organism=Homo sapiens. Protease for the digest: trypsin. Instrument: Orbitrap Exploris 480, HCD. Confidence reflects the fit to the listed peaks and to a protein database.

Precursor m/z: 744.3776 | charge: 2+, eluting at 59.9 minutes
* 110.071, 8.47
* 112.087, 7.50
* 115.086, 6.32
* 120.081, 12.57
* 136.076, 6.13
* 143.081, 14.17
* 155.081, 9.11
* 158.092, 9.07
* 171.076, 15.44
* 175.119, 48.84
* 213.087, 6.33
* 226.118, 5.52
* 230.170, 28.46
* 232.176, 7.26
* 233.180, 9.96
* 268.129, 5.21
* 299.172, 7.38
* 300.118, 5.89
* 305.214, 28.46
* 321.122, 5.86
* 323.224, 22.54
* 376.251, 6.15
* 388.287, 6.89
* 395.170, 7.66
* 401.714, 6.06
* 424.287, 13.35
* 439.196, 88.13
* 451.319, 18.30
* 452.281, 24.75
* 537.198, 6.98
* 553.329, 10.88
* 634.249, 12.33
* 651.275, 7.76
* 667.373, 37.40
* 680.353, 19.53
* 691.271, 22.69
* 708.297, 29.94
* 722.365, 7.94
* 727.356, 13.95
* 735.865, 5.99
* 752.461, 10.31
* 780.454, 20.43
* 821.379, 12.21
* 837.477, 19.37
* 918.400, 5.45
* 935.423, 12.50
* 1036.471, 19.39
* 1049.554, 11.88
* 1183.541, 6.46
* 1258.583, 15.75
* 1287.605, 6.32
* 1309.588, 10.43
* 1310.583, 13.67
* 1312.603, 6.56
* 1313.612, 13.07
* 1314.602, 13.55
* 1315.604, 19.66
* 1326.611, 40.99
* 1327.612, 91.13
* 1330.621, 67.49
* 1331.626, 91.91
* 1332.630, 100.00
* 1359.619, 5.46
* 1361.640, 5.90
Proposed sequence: [TMTpro]-FTNIGPDTM[Dioxidation]R (fairly high)
Molecular formula: C57[13C]7H103N15[15N]2O21S | Calculated monoisotopic mass: 1486.7411 Da | Precursor mass error: -0.3 ppm | Intensity explained: 39% | Bonds covered: 7 of 9 | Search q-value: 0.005
Fragment ions:
* 110.071, 8.47 [unknown]
* 112.087, 7.50 [R-NH3 immonium]
* 115.086, 6.32 [unknown]
* 120.081, 12.57 [F immonium]
* 136.076, 6.13 [unknown]
* 143.081, 14.17 [unknown]
* 155.081, 9.11 [unknown]
* 158.092, 9.07 [y1-NH3]
* 171.076, 15.44 [unknown]
* 175.119, 48.84 [y1]
* 213.087, 6.33 [unknown]
* 226.118, 5.52 [unknown]
* 230.170, 28.46 [unknown]
* 232.176, 7.26 [unknown]
* 233.180, 9.96 [unknown]
* 268.129, 5.21 [unknown]
* 299.172, 7.38 [unknown]
* 300.118, 5.89 [unknown]
* 305.214, 28.46 [tag ion]
* 321.122, 5.86 [y2-NH3]
* 323.224, 22.54 [unknown]
* 376.251, 6.15 [unknown]
* 388.287, 6.89 [unknown]
* 395.170, 7.66 [unknown]
* 401.714, 6.06 [unknown]
* 424.287, 13.35 [a1]
* 439.196, 88.13 [y3]
* 451.319, 18.30 [unknown]
* 452.281, 24.75 [b1]
* 537.198, 6.98 [y4-NH3]
* 553.329, 10.88 [b2]
* 634.249, 12.33 [y5-NH3]
* 651.275, 7.76 [y5]
* 667.373, 37.40 [b3]
* 680.353, 19.53 [unknown]
* 691.271, 22.69 [y6-NH3]
* 708.297, 29.94 [y6]
* 722.365, 7.94 [unknown]
* 727.356, 13.95 [unknown]
* 735.865, 5.99 [precursor-NH3++]
* 752.461, 10.31 [a4]
* 780.454, 20.43 [b4]
* 821.379, 12.21 [y7]
* 837.477, 19.37 [b5]
* 918.400, 5.45 [y8-NH3]
* 935.423, 12.50 [y8]
* 1036.471, 19.39 [y9]
* 1049.554, 11.88 [b7]
* 1183.541, 6.46 [unknown]
* 1258.583, 15.75 [unknown]
* 1287.605, 6.32 [unknown]
* 1309.588, 10.43 [unknown]
* 1310.583, 13.67 [unknown]
* 1312.603, 6.56 [unknown]
* 1313.612, 13.07 [unknown]
* 1314.602, 13.55 [unknown]
* 1315.604, 19.66 [unknown]
* 1326.611, 40.99 [unknown]
* 1327.612, 91.13 [unknown]
* 1330.621, 67.49 [unknown]
* 1331.626, 91.91 [unknown]
* 1332.630, 100.00 [unknown]
* 1359.619, 5.46 [unknown]
* 1361.640, 5.90 [unknown]